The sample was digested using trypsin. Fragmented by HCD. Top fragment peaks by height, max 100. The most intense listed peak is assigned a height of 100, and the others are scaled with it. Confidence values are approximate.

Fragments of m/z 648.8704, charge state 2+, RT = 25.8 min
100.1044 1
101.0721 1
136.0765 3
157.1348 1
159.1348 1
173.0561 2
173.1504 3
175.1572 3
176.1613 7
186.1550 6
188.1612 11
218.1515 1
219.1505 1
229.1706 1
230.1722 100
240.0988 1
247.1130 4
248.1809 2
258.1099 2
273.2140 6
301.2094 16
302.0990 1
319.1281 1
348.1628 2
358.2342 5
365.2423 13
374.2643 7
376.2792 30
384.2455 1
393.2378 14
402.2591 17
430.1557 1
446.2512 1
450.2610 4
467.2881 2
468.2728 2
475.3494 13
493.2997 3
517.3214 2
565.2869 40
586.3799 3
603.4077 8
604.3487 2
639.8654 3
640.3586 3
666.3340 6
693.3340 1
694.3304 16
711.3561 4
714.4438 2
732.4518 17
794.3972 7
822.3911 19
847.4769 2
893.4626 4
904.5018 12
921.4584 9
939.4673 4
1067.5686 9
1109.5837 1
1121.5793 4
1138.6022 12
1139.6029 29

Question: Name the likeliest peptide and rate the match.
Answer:
  [TMT6plex]-YGDEQVK[TMT6plex]	near certain

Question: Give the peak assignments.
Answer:
* 376.2792 = y1
* 475.3494 = y2
* 603.4077 = y3
* 732.4518 = y4
* 847.4769 = y5
* 904.5018 = y6
* 393.2378 = b1
* 450.2610 = b2
* 565.2869 = b3
* 694.3304 = b4
* 822.3911 = b5
* 921.4584 = b6
* 586.3799 = y3-17
* 714.4438 = y4-18
* 365.2423 = a1
* 666.3340 = a4
* 794.3972 = a5
* 893.4626 = a6
* 639.8654 = precursor-18(2+)
* 640.3586 = precursor-17(2+)
* 173.0561 = internal GD
* 240.0988 = internal EQ-18
* 258.1099 = internal EQ
* 302.0990 = internal GDE
* 101.0721 = imm(Q)
* 136.0765 = imm(Y)
* 230.1722 = intact tag

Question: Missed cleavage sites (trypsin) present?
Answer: Zero.

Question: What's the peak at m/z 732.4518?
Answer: The ion y4 gives the peak at m/z 732.4518; it corresponds to the last 4 residues (EQVK), charge 1+.

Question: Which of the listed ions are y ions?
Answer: y1, y2, y3, y4, y5 and y6.

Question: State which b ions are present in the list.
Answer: b1, b2, b3, b4, b5 and b6.